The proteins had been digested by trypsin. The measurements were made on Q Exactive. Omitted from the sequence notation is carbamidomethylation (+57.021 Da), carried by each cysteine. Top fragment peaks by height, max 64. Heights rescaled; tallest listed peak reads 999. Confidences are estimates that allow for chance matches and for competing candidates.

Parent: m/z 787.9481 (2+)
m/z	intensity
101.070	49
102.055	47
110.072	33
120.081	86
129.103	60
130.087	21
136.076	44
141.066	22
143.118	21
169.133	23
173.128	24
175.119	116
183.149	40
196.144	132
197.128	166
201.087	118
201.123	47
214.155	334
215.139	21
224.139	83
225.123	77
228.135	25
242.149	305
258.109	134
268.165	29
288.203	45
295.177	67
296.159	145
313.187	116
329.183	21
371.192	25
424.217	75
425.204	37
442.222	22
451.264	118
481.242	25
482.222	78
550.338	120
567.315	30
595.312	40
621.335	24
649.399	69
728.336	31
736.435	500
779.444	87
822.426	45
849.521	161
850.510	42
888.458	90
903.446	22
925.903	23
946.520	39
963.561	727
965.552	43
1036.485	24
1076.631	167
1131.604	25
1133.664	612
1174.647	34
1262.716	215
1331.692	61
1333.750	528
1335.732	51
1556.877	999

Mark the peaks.
101.070: a1 | 102.055: imm(E) | 136.076: imm(Y) | 173.128: int. IS-CO | 175.119: y1 | 201.087: int. AE | 201.123: int. IS | 214.155: a2 | 224.139: b2-H2O | 225.123: b2-NH3 | 228.135: int. IN | 242.149: b2 | 258.109: int. AEG | 288.203: y2 | 295.177: b3-H2O | 296.159: b3-NH3 | 313.187: b3 | 371.192: int. LAEG | 424.217: b4-H2O | 425.204: b4-NH3 | 442.222: b4 | 451.264: y3 | 481.242: b5-H2O | 482.222: b5-NH3 | 550.338: y4 | 595.312: b6-NH3 | 649.399: y5 | 736.435: y6 | 779.444: parent-NH3++ | 822.426: b8-NH3 | 849.521: y7 | 946.520: y8-NH3 | 963.561: y8 | 1076.631: y9 | 1133.664: y10 | 1262.716: y11 | 1333.750: y12

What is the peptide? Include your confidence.
QLAEGINISVVYLR [high, 99%]

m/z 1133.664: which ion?
At m/z 1133.664: y10, corresponding to the last 10 residues (GINISVVYLR), charge 1+.